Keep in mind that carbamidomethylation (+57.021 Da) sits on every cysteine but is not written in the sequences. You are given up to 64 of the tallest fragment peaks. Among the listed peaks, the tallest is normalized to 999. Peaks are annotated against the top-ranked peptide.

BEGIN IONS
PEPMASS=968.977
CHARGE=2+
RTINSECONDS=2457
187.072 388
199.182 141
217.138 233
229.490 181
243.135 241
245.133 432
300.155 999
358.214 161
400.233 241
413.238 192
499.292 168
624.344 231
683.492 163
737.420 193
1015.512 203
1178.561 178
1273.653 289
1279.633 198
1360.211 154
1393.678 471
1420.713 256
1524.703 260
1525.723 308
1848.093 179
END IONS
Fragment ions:
187.072,b2
217.138,internal-LM-CO
243.135,internal-EI
245.133,internal-LM
300.155,b3
358.214,internal-ILM
413.238,b4
624.344,y5
737.420,y6
1015.512,y8
1178.561,y9
1279.633,y10
1393.678,y11
1524.703,y12
Interpretation: GEILMNTYDYLYNSLK
Confidence: 99%
Next best: -
Elemental formula: C88H133N19O28S; Calculated mass: 1935.9288 Da; Intensity explained: 68%; Backbone bonds with an ion: 9 of 15; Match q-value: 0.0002; Order not shown by the fragments: G1-E2, D9-Y10, Y12-K16

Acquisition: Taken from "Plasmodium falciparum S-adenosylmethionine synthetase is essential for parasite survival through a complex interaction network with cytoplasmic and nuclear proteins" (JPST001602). The sample: organism: Plasmodium falciparum; strain: NF54; extract: streptavidin pull-down of biotinylated proteins; method: nanoLC-MS/MS Orbitrap Exploris 480 DDA positive mode. For digestion, trypsin was used. Which fragmentation method? HCD.